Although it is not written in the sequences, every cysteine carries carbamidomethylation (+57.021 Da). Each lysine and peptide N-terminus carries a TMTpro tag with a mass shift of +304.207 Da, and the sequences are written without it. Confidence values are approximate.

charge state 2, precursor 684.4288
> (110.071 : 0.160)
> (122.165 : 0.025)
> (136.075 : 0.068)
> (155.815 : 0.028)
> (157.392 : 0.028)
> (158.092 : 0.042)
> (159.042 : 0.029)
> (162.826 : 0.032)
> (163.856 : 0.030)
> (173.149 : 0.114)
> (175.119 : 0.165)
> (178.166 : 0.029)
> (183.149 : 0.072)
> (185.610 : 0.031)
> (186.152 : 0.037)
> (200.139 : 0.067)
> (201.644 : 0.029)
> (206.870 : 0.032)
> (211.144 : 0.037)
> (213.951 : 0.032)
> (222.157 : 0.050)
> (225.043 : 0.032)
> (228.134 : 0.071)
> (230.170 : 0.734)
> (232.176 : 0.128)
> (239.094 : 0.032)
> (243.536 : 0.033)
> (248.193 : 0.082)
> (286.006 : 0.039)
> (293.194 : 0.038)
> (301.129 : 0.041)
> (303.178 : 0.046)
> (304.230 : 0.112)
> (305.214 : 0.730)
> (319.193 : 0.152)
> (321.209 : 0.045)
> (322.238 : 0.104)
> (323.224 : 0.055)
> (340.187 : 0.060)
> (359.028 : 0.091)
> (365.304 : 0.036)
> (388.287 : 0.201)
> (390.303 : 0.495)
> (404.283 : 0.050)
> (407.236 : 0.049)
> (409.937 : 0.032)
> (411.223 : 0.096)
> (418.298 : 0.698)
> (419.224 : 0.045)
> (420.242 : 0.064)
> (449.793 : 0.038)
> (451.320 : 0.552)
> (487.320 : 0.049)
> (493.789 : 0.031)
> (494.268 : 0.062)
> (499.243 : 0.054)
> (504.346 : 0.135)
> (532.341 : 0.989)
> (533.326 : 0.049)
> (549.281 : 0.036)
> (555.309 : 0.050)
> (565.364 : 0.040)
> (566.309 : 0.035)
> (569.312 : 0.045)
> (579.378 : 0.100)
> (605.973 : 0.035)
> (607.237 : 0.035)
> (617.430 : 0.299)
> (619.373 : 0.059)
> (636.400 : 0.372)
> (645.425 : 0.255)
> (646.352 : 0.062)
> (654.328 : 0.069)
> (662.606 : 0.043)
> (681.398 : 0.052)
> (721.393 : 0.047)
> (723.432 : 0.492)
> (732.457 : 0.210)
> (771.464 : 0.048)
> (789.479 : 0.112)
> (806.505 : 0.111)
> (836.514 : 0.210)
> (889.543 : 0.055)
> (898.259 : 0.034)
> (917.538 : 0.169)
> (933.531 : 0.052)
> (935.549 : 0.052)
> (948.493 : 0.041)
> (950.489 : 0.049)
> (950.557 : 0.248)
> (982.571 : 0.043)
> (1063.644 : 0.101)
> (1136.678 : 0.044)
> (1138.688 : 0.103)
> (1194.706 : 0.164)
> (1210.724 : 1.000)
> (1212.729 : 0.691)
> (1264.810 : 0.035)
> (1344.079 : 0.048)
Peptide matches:
1) LNLSGQK, probability 70%
2) INLSGQK, probability 30%
The sequence fits with Ile and with Leu.
Observed mass: 1366.843 Da
Explained peaks for the leading candidate:
| m/z | ion |
|---|---|
| 200.139 | internal-NL-CO |
| 228.134 | internal-NL |
| 305.214 | tag ion |
| 390.303 | a1+ |
| 418.298 | b1+ |
| 451.320 | y1+ |
| 504.346 | a2+ |
| 532.341 | b2+ |
| 579.378 | y2+ |
| 617.430 | a3+ |
| 619.373 | y3-NH3+ |
| 636.400 | y3+ |
| 645.425 | b3+ |
| 723.432 | y4+ |
| 732.457 | b4+ |
| 771.464 | b5-H2O+ |
| 789.479 | b5+ |
| 836.514 | y5+ |
| 889.543 | a6+ |
| 917.538 | b6+ |
| 933.531 | y6-NH3+ |
| 950.557 | y6+ |

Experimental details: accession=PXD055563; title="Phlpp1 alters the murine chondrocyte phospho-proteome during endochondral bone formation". The biological material was derived from Mus musculus. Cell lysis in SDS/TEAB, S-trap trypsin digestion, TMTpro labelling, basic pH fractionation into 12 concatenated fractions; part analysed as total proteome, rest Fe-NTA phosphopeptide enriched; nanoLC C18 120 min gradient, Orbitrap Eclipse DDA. The sample: material: chondrocytes; extract: total protein (unenriched); fraction: 06. The proteins underwent trypsin digestion.